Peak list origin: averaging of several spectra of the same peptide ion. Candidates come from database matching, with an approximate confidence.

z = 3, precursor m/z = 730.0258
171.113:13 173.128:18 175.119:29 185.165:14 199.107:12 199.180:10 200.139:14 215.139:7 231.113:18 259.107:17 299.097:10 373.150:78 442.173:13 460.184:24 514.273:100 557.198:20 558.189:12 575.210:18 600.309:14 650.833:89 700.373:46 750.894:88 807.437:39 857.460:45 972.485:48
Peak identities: 175.12 [y1], 215.14 [internal IT], 231.11 [a2], 259.11 [b2], 373.15 [b3], 442.17 [b4-H2O], 460.18 [b4], 514.27 [y5], 557.20 [b5-H2O], 558.19 [b5-NH3], 575.21 [b5], 600.31 [y12^2+], 650.83 [y13^2+], 700.37 [y14^2+], 750.89 [y15^2+], 807.44 [y16^2+], 857.46 [y9], 972.49 [y10]
Assignment: Q(pyro)FNSDITVTNLDGTGKPANGR
ID confidence: high, 99%
Bonds covered: 12 of 20

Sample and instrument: The sample comes from Escherichia coli. Fragmentation = HCD.